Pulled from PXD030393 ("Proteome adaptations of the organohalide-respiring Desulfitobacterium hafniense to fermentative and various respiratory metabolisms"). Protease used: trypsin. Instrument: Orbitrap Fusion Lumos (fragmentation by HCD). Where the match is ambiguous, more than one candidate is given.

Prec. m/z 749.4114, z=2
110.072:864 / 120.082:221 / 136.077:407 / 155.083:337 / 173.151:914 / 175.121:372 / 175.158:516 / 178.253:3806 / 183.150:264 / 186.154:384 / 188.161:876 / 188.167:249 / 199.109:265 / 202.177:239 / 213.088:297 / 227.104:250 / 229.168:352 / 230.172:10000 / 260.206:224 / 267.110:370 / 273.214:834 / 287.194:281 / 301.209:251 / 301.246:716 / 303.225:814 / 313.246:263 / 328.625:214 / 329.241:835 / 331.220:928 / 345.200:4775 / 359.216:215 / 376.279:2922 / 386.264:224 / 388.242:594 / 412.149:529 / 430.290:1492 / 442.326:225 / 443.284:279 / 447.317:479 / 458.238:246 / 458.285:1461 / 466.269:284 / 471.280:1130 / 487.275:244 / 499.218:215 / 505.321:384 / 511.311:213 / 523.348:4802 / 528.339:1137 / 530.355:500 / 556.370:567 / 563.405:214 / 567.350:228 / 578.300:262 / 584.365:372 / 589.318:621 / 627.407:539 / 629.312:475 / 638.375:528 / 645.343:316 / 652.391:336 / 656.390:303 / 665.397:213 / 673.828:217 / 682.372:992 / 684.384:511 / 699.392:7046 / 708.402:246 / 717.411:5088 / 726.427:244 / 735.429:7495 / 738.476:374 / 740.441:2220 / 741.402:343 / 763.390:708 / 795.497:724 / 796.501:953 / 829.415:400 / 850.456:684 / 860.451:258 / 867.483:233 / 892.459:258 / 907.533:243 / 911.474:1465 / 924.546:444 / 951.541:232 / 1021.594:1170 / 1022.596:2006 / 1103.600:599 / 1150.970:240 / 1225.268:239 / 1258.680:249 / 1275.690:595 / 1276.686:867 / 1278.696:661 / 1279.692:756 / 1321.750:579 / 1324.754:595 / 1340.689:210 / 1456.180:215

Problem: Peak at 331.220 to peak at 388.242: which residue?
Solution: A residue mass of 57.021, that of glycine (G), matches the observed gap of 57.022.

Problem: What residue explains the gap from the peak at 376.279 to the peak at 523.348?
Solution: Between the peaks lies a gap of 147.069, matching phenylalanine (F), for which the residue mass is 147.068.

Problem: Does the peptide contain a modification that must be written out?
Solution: Yes. What should be reported: a TMT 6/10/11-plex tag on the N-terminus, oxidation on M3 and a TMT 6/10/11-plex tag on K9.

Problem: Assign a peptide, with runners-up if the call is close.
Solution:
#1 (tmt)-TGM(ox)LDPDFK(tmt): 99%

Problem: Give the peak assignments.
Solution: 230.172 (whole tag); 735.429 (y4); 699.392 (b5-CH4SO); 717.411 (p-CH4SO^2+); 523.348 (y2); 376.279 (y1); 911.474 (b7-CH4SO); 471.280 (b3-CH4SO); 331.220 (b1); 303.225 (a1); 763.390 (b5); 850.456 (y5); 1103.600 (y8-CH4SO); 388.242 (b2); 638.375 (y3); 584.365 (b4-CH4SO); 860.451 (b6); 120.082 (imm. F); 359.216 (y4-H2O^2+)

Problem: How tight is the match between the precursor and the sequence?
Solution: By calculation the m/z is 749.4048, which means an error of +8.8 ppm.

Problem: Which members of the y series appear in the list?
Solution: y1, y2, y3, y4 and y5.

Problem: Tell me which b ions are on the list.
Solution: b1, b2, b5 and b6.